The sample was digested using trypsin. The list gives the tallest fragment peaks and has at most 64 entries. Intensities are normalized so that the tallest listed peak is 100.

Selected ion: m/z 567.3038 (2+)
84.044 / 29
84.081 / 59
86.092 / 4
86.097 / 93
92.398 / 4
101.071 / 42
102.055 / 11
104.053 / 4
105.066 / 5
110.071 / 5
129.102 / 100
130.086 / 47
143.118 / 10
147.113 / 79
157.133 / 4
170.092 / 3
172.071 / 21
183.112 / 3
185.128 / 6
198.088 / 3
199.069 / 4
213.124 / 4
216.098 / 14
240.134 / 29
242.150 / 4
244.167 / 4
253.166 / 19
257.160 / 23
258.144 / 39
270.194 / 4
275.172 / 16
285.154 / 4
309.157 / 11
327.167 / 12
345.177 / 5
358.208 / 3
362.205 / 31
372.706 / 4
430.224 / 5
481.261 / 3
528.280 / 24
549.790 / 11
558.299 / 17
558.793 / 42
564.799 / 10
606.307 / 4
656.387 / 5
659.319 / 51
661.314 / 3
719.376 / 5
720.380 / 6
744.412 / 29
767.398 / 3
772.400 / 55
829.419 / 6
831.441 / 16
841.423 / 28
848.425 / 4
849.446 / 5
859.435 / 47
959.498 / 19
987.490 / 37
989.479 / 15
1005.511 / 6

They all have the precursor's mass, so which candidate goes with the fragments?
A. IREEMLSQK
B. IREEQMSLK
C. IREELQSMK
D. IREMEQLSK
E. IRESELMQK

Candidate A: IREEMLSQK.

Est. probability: 99%
Explained peaks: 129.102 y1-H2O, 86.097 immonium L/I, 147.113 y1, 84.081 immonium K-NH3, 772.400 b6, 659.319 b5, 130.086 y1-NH3, 859.435 b7, 101.071 immonium Q, 558.793 prec-NH3++, 258.144 y2-NH3, 987.490 b8, 362.205 y3, 744.412 a6, 84.044 immonium E-H2O, 841.423 b7-H2O, 528.280 b4, 257.160 y2-H2O, 253.166 b2-NH3, 959.498 a8, 558.299 prec-H2O++, 831.441 a7, 275.172 y2, 216.098 int. SQ, 102.055 immonium E, 430.224 b7++, 345.177 y3-NH3, 270.194 b2, 104.053 immonium M, 198.088 int. SQ-H2O